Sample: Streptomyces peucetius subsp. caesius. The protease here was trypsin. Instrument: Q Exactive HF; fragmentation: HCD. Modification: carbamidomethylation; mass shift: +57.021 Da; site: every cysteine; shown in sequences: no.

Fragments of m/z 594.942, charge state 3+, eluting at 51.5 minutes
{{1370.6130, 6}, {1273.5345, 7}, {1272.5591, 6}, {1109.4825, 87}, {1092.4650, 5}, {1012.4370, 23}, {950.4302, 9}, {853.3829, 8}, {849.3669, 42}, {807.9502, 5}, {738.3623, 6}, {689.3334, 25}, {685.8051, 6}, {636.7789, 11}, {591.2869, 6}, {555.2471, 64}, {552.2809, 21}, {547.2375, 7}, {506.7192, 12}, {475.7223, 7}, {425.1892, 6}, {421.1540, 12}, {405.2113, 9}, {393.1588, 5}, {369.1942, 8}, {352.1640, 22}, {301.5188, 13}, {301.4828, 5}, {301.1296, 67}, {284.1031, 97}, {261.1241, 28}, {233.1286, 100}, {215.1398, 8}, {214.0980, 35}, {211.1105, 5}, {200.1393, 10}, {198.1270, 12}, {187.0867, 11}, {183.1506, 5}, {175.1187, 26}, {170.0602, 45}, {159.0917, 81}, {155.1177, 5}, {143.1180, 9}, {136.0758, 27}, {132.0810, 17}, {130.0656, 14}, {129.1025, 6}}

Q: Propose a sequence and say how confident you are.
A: WNIPYPYCHFTER 99%

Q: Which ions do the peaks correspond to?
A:
  233.1286 internal PY-CO
  284.1031 b2-NH3
  1109.4825 y8
  159.0917 imm. W
  301.1296 b2
  555.2471 y8++
  849.3669 y6
  261.1241 internal PY
  136.0758 imm. Y
  175.1187 y1
  689.3334 y5
  1012.4370 y7
  552.2809 y4
  506.7192 y7++
  421.1540 internal PYC
  636.7789 y9++
  405.2113 y3
  425.1892 y6++
  1272.5591 y9
  1092.4650 y8-NH3

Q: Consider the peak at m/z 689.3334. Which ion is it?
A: The ion y5 accounts for m/z 689.3334: the last 5 residues (HFTER), charge 1+.

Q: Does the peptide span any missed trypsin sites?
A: No missed sites.